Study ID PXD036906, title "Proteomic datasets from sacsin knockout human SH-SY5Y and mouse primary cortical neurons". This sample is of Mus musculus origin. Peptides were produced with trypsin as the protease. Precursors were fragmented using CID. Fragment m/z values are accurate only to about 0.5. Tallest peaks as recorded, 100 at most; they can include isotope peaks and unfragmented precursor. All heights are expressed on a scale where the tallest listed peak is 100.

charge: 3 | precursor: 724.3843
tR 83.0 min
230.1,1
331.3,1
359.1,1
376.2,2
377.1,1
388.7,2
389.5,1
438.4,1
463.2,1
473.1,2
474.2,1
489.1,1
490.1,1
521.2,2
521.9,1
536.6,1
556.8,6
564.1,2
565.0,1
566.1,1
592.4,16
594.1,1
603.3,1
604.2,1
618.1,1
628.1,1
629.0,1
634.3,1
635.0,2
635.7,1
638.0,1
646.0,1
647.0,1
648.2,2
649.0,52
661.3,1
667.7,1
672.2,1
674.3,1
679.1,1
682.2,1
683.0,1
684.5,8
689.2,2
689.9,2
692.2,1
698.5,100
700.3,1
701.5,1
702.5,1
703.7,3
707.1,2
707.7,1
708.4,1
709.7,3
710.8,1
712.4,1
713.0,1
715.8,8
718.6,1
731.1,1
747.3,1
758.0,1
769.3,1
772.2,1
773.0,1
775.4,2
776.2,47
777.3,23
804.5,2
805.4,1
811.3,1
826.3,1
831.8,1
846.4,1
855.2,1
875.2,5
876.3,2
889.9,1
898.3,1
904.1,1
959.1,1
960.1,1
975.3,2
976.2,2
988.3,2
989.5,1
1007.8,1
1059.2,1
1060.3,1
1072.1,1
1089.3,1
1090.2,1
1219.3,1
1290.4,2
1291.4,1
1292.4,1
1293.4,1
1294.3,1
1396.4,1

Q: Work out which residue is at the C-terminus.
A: K, that is, lysine.

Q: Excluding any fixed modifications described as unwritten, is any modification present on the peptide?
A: Yes - a TMT 6/10/11-plex tag on the N-terminus and a TMT 6/10/11-plex tag on K16.

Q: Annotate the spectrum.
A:
376.2 → y1 +K(tmt)
564.1 → y3 +TS
776.2 → y5 +PD
875.2 → y6 +V
988.3 → y7 +L
592.4 → b9++
649.0 → b10++ +L
804.5 → b13++ +VPD
689.2 → b11-H2O++
698.5 → b11++ or y11++
377.1 → y1 M+1
565.0 → y3 M+1
777.3 → y5 M+1
876.3 → y6 M+1
989.5 → y7 M+1

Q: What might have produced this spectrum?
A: (tmt)-PGEDFEHAALVPDTSK(tmt)
ID confidence: 0.99
Other candidates: none

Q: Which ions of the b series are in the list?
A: b9, b10 and b13.

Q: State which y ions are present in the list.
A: y1, y3, y5, y6 and y7.